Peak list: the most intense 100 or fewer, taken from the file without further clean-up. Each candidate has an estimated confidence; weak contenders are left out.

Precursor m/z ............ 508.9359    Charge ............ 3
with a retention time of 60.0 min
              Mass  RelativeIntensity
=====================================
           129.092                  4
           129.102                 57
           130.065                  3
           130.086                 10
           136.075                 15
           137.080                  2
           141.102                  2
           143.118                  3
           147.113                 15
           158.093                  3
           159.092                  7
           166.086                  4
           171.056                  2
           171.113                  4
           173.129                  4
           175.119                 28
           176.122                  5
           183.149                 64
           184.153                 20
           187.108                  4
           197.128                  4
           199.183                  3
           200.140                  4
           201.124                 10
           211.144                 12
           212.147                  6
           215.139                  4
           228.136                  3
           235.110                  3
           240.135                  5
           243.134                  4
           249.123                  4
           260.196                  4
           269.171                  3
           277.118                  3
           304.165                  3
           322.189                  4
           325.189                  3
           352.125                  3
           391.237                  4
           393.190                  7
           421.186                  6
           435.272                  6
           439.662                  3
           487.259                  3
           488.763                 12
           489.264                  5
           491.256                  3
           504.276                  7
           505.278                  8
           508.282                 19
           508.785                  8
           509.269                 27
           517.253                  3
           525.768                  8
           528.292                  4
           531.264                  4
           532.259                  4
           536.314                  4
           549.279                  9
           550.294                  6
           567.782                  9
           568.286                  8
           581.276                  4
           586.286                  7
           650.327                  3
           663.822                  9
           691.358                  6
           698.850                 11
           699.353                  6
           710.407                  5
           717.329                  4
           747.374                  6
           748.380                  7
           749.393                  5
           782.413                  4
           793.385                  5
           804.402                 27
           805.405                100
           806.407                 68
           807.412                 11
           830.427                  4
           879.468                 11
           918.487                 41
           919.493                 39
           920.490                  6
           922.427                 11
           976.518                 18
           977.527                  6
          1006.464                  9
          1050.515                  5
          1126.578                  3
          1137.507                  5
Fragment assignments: y1 +K (147.113), y2 +I (260.196), y3 +M (391.237), y6 +YLD (782.413), y7 +P (879.468), y8 +P (976.518), y8++ (488.763), y11++ +ADH (650.327), y12++ +P (698.850), b5 (549.279), b10++ (567.782), y1-H2O (129.102), y1-NH3 (130.086), b5-H2O (531.264), b5-NH3 (532.259), immonium Y (136.075), immonium Y iso1 (137.080), y8++ iso1 (489.264), b10++ iso1 (568.286), y12++ iso1 (699.353), y8 iso1 (977.527)
Assignment: KPADHPPYLDMIK
Confidence in the match: 99%
Modified residues: none
Formula: C70H109N17O19S
Matched intensity: 22%
Bonds covered: 8 of 12
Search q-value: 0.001

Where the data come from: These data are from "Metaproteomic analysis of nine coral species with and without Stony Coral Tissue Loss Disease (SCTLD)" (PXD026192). Coral skeleton with tissue was lysed in 5% SDS by brushing and tip sonication, then reduced (DTT), alkylated (CAA) and trypsin-digested on micro S-traps; label-free bottom-up LC-MS/MS on an Orbitrap Fusion Lumos. Experimental condition: organism: Pseudodiploria clivosa; material: coral nubbin (tissue with skeleton). The peptides come from proteins digested with trypsin. Mass spectrometer: Orbitrap Fusion Lumos.